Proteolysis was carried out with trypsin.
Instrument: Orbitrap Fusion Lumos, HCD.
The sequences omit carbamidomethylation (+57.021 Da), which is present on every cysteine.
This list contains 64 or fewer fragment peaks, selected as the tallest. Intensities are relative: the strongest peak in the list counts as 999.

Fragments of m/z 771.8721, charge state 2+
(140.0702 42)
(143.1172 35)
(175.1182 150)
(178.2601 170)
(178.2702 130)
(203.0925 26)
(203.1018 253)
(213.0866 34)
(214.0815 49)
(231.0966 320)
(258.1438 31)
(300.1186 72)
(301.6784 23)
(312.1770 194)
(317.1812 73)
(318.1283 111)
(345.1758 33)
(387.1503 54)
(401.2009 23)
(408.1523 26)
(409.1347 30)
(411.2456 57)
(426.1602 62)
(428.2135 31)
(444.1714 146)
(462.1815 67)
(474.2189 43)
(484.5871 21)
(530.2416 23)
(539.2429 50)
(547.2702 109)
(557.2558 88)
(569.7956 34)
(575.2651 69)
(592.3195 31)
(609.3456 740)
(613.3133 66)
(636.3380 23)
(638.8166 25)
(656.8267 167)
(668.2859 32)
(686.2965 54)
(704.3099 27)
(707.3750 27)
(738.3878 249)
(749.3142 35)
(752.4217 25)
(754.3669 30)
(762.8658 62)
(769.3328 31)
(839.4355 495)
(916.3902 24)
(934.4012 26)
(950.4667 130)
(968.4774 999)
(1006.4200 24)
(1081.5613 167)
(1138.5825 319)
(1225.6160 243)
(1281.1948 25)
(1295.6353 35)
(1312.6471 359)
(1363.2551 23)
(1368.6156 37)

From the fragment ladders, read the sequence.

From precursor m/z 771.8721 and charge 2+, the neutral mass comes to 1541.730 Da.

y ladder as read from the C-terminus, with water plus a proton (19.018) as the base:
y1 175.1182: +156.1004 = R
y2 312.1770: +137.0588 = H
y3 411.2456: +99.0686 = V
y5 609.3456: +198.1000 = possibly P + T
y6 738.3878: +129.0422 = E
y7 839.4355: +101.0477 = T
y8 968.4774: +129.0419 = E
y9 1081.5613: +113.0839 = L/I
y10 1138.5825: +57.0212 = G
y11 1225.6160: +87.0335 = S
y12 1312.6471: +87.0311 = S
Final y -> MH+: 230.09 = possibly E + T, or M + V

With a proton (1.007) as the starting point, the b ladder from the N-terminus reads:
b2 231.0966: +230.0893 = possibly E + T, or M + V
b3 318.1283: +87.0317 = S
b5 462.1815: +144.0532 = possibly G + S
b6 575.2651: +113.0836 = L/I
b7 704.3099: +129.0448 = E
b9 934.4012: +230.0913 = possibly E + T, or M + V
b(n) 1368.6156: +434.2144 = a gap, not read here
Final b -> MH+ less water: 156.11 = R

These steps get as far as (230.0893 Da)SSGLETE(198.1000 Da)VHR, leaving the gaps open. L is written for L/I.

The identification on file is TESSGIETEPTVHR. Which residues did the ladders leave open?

The gap of 230.0893 is TE, calculated 230.090.
The gap of 198.1000 is PT, calculated 198.100.
The peptide's calculated mass is 1541.732 Da.

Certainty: 99%
Labelled peaks: 175.1182 [y1] | 312.1770 [y2] | 411.2456 [y3] | 609.3456 [y5] | 738.3878 [y6] | 839.4355 [y7] | 968.4774 [y8] | 1081.5613 [y9] | 1138.5825 [y10] | 569.7956 [y10^2+] | 1225.6160 [y11] | 613.3133 [y11^2+] | 1312.6471 [y12] | 656.8267 [y12^2+] | 231.0966 [b2] | 318.1283 [b3] | 462.1815 [b5] | 575.2651 [b6] | 704.3099 [b7] | 934.4012 [b9] | 1368.6156 [b13] | 592.3195 [y5-17] | 950.4667 [y8-18] | 213.0866 [b2-18] | 300.1186 [b3-18] | 387.1503 [b4-18] | 444.1714 [b5-18] | 557.2558 [b6-18] | 686.2965 [b7-18] | 916.3902 [b9-18] | 203.1018 [a2] | 547.2702 [a6] | 762.8658 [parent-18^2+] | 258.1438 [SGI internal] | 345.1758 [SSGI internal] | 401.2009 [GIET internal]